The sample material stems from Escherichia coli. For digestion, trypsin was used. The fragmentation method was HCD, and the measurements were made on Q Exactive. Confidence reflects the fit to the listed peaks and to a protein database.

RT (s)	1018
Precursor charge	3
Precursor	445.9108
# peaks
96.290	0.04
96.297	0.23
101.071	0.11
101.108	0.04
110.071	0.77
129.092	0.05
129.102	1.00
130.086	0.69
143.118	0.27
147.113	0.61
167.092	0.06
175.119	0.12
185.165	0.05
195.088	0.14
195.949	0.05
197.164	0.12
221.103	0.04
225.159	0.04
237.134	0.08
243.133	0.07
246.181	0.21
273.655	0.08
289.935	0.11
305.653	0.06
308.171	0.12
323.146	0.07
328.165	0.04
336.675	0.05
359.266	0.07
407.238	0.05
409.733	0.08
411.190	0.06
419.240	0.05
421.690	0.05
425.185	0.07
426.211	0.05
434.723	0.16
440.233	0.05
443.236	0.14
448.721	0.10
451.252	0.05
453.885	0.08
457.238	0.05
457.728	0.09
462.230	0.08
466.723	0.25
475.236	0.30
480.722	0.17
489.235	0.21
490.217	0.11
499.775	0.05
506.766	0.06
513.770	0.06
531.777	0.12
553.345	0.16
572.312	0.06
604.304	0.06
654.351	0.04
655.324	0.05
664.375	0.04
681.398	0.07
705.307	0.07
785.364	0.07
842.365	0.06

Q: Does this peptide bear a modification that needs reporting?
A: Yes, it is modified: oxidation on M4.

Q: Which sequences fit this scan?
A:
1. KLEM[Oxidation]HQGHLVK, high

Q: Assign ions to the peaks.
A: 147.113 -> y1 | 246.181 -> y2 | 359.266 -> y3 | 553.345 -> y5 | 681.398 -> y6 | 409.733 -> y7++ | 655.324 -> b5 | 328.165 -> b5++ | 489.235 -> b8++ | 129.102 -> y1-H2O | 130.086 -> y1-NH3 | 664.375 -> y6-NH3 | 225.159 -> b2-NH3 | 480.722 -> b8-NH3++ | 101.108 -> a1 | 440.233 -> precursor-NH3+++ | 308.171 -> GHL internal | 323.146 -> HQG internal | 407.238 -> GHLV internal | 101.071 -> imm. Q | 110.071 -> imm. H

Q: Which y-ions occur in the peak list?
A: y1, y2, y3, y5, y6 and y7.

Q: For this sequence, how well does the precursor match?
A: Theoretical m/z 445.9116; mass error -1.7 ppm.

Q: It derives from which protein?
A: ATP-dependent protease subunit HslV (hslV, P0A7C0), residues 64 to 74.

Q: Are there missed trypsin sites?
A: missed=1; after K1.